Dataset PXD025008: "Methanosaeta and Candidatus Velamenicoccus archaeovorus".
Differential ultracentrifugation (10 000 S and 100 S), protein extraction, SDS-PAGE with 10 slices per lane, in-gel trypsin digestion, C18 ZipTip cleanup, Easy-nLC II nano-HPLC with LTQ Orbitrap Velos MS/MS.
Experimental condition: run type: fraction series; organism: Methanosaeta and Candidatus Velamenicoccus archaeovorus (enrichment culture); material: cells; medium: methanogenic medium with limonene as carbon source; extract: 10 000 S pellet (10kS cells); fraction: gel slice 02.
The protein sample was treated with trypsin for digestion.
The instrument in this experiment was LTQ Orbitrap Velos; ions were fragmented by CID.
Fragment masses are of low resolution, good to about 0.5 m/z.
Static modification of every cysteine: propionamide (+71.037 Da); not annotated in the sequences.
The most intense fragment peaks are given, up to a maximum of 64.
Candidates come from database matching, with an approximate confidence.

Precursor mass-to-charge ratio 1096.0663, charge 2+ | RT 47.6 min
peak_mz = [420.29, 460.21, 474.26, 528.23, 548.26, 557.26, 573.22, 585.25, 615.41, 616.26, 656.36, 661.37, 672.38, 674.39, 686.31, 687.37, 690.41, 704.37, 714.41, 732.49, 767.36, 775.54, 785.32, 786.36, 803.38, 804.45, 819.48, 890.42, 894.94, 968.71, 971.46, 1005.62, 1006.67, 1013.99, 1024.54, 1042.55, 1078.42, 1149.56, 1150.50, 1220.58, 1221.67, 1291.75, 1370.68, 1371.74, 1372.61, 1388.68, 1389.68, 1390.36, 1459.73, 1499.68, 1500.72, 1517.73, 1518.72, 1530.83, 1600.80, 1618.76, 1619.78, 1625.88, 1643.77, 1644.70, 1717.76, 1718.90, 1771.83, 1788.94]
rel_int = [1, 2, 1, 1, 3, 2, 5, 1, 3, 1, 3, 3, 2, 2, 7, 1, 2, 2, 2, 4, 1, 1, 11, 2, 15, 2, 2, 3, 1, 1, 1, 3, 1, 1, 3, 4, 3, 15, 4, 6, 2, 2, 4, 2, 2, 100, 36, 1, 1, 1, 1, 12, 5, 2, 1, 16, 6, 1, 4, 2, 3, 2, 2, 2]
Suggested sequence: LAAFAVTEPAAGSDASAIQTTAK
Confidence in the match: 99%
Could also be: none close
Formula: C95H155N25O34 | Calculated monoisotopic mass: 2190.1168 Da | Mass error: +0.6 ppm | Matched intensity: 84% | Bonds covered: 12 of 22 | Residues whose order the peaks leave open: L1-A5, P9-A10, G12-S13, Q19-K23
Assignments:
- y5, 548.26
- b6, 573.22
- b7-H2O, 656.36
- y6, 661.37
- b7, 674.39
- y7, 732.49
- b8-H2O, 785.32
- b8-H2O isotope, 786.36
- b8, 803.38
- b8 isotope, 804.45
- y8, 819.48
- y9, 890.42
- y10, 1005.62
- y10 isotope, 1006.67
- b11-H2O, 1024.54
- b11, 1042.55
- y12, 1149.56
- y12 isotope, 1150.50
- y13, 1220.58
- y13 isotope, 1221.67
- y15-H2O, 1370.68
- y15, 1388.68
- y15 isotope, 1389.68
- y16, 1517.73
- y16 isotope, 1518.72
- y17, 1618.76
- y17 isotope, 1619.78
- b18, 1643.77
- b18 isotope, 1644.70
- y18, 1717.76
- y18 isotope, 1718.90